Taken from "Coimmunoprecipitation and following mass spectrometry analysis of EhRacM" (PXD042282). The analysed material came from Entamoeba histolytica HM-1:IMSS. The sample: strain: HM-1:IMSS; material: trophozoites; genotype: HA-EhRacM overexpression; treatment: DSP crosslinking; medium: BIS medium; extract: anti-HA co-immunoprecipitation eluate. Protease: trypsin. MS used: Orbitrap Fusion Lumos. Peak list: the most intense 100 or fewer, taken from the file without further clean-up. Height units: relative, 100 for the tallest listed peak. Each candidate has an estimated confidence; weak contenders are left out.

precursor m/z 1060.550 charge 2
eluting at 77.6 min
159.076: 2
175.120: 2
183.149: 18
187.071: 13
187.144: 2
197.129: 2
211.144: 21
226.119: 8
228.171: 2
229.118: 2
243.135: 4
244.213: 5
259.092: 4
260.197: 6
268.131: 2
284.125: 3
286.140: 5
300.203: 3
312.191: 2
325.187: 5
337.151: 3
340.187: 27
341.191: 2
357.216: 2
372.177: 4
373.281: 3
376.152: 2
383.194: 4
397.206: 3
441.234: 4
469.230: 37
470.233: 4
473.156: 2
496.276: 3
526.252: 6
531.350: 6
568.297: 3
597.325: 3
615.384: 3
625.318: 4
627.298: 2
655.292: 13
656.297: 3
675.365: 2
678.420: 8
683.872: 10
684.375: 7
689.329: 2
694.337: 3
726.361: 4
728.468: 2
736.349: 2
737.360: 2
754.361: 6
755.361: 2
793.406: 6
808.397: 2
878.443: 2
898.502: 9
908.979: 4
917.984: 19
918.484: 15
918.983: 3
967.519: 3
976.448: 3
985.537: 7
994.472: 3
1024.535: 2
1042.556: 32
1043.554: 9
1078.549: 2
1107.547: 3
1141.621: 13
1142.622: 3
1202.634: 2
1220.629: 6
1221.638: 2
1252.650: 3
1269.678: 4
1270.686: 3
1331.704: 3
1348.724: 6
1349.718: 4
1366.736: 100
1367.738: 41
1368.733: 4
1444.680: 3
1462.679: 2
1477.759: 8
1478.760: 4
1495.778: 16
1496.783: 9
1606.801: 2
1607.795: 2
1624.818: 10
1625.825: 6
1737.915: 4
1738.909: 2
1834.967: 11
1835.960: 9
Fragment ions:
y2 +LK	260.197
y3 +I	373.281
y5 +GT	531.350
y6 +F	678.420
y8 +GY	898.502
y9 +S	985.537
y10 +G	1042.556
y11 +V	1141.621
y12 +Q	1269.678
y13 +P	1366.736
y13 2+	683.872
y14 +E	1495.778
y15 +E	1624.818
y16 +L	1737.915
y17 +P	1834.967
y17 2+	917.984
y18 2+ +V	967.519
b2 +GE	187.071
b3 +V	286.140
b4 +P	383.194
b5 +L	496.276
b6 +E	625.318
b7 +E	754.361
b10 +PQV	1078.549
y12-NH3	1252.650
y13-H2O	1348.724
y13-NH3 2+	675.365
y14-H2O	1477.759
y15-H2O	1606.801
y17-H2O 2+	908.979
b3-H2O	268.131
b7-H2O	736.349
a2	159.076
a6	597.325
a7	726.361
internal PL-CO	183.149
internal VP	197.129
internal PL	211.144
internal PQ	226.119
internal EV	229.118
internal LE	243.135
internal EE	259.092
internal PQV	325.187
internal PLE	340.187
internal LEE	372.177
internal PLEE	469.230
internal PLEEPQ	694.337
internal PLE isotope	341.191
internal PLEE isotope	470.233
y13 2+ isotope	684.375
b7 isotope	755.361
y17 2+ isotope	918.484
y17 2+ 2nd isotope	918.983
y10 isotope	1043.554
y11 isotope	1142.622
y12 isotope	1270.686
y13-H2O isotope	1349.718
y13 isotope	1367.738
y13 2nd isotope	1368.733
y14-H2O isotope	1478.760
y14 isotope	1496.783
y15-H2O isotope	1607.795
y15 isotope	1625.825
y16 isotope	1738.909
y17 isotope	1835.960
Best hit: GEVPLEEPQVGSGYFGTILK, probability 99%
Elemental formula: C97H150N22O31
Share of listed intensity explained: 85%
Protein: Pyruvate, phosphate dikinase (PPDK, P37213)
Protein positions: 507-526
Species: Entamoeba histolytica
Observed mass: 2119.085 Da